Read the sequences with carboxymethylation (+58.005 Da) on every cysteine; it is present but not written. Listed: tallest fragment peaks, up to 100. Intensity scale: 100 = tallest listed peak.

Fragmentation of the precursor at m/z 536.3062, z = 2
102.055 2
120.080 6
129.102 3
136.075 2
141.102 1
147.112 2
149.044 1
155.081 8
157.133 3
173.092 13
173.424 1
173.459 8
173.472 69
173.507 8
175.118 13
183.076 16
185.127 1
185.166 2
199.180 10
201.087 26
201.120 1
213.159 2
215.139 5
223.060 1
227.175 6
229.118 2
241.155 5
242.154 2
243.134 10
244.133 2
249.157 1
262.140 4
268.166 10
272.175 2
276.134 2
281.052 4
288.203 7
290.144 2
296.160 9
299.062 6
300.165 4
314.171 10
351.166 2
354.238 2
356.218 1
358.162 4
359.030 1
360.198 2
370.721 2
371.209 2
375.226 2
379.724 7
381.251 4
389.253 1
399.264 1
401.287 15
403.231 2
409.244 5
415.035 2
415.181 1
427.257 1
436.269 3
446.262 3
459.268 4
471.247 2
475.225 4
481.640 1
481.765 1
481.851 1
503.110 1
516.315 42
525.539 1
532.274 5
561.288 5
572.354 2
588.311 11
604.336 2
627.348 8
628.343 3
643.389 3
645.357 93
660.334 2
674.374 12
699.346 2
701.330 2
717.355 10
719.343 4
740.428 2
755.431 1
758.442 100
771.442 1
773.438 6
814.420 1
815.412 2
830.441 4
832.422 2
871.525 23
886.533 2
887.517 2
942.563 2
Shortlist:
- EAILEDLLR - 0.99
PTMs: none
Elemental formula: C47H82N12O16
Theoretical neutral mass: 1070.5972 Da
Error: +0.6 ppm
Explained intensity: 61%
Cleavages seen: 8 of 8
Order not fixed by the main ion series: none
What each peak is: 102.055 -> a1 | 157.133 -> internal-AI-CO | 173.092 -> a2 | 175.118 -> y1 | 183.076 -> b2-H2O | 185.127 -> internal-AI | 199.180 -> internal-IL-CO | 201.087 -> b2 | 215.139 -> internal-LE-CO | 227.175 -> internal-IL | 229.118 -> internal-DL | 243.134 -> internal-LE | 288.203 -> y2 | 296.160 -> b3-H2O | 314.171 -> b3 | 356.218 -> internal-ILE | 358.162 -> internal-LED | 370.721 -> y6-H2O^2 | 371.209 -> y6-NH3^2 | 379.724 -> y6^2 | 401.287 -> y3 | 409.244 -> b4-H2O | 427.257 -> b4 | 436.269 -> y7^2 | 471.247 -> internal-ILED | 516.315 -> y4 | 627.348 -> y5-H2O | 645.357 -> y5 | 740.428 -> y6-H2O | 758.442 -> y6 | 871.525 -> y7 | 942.563 -> y8

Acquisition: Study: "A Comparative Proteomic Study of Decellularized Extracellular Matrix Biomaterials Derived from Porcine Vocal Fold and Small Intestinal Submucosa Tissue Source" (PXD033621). This one is from Sus scrofa. Sample conditions: material: vocal fold; treatment: decellularized. Proteolysis: trypsin. MS used: Orbitrap Fusion.